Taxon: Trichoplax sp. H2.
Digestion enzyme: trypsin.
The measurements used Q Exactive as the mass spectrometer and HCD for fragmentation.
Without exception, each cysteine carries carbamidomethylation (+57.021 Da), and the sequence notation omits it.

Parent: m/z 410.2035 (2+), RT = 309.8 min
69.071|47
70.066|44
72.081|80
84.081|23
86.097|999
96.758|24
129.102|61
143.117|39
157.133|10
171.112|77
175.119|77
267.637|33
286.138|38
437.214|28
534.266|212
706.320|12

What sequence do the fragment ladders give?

The precursor appears at m/z 410.2035 with charge 2+; its neutral mass is 818.392 Da.

y fragments, read from the C-terminus, starting with one water and one proton (19.018):
y1 175.119: +156.101 = R
y3 437.214: +262.095 = perhaps D + F, or M + M (order unknown)
y4 534.266: +97.052 = P
y6 706.320: +172.054 = perhaps D + G (order unknown)
What remains between the final y ion and the whole peptide (MH+)? 113.08 = L/I

Reading the b ions from the N-terminus, with a proton (1.007) as the start:
b2 171.112: +170.105 = perhaps A + V, or G + L/I (order unknown)
b3 286.138: +115.026 = D

The complement of y 706.320 lies 57.02 from b 171.112: G

Reading, N- to C-terminus: LGDP<gap 262.095>R (unresolved stretches are given as masses). Read L as L or I.

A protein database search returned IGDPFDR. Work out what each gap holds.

- FD: calculated 262.095, observed 262.095
Total: 818.392 Da calculated, 818.392 Da from the precursor.

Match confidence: 0.99
What each peak is: y1 175.119, y3 437.214, y4 534.266, y4^2 267.637, y6 706.320, b2 171.112, b3 286.138, a2 143.117, imm. P 70.066, imm. L/I 86.097